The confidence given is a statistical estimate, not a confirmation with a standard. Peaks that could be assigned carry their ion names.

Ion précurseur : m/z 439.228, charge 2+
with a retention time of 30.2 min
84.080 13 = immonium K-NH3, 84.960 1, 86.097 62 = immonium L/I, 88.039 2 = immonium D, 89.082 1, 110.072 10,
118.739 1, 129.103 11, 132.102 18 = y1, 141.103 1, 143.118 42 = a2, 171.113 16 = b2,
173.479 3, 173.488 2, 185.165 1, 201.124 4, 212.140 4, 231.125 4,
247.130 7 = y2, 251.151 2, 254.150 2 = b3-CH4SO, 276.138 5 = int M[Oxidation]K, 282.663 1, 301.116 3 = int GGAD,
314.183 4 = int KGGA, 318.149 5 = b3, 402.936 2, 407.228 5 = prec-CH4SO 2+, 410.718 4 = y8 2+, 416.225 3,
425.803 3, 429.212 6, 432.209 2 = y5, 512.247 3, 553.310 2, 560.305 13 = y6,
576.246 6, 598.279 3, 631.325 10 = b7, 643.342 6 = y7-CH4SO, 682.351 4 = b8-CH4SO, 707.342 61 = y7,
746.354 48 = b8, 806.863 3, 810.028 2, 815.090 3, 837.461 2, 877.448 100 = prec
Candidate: GLM[Oxidation]KGGADL
ID confidence: 0.95
Not ruled out: nothing close
Mods: oxidation on M3
Elemental formula: C36H64N10O13S
Bonds covered: 6 of 8
Taxon: Homo sapiens
Neutral mass: 876.441 Da

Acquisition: Sample: Homo sapiens. Take into account that no protease digestion was applied to these peptides. The measurements were made on Orbitrap Fusion.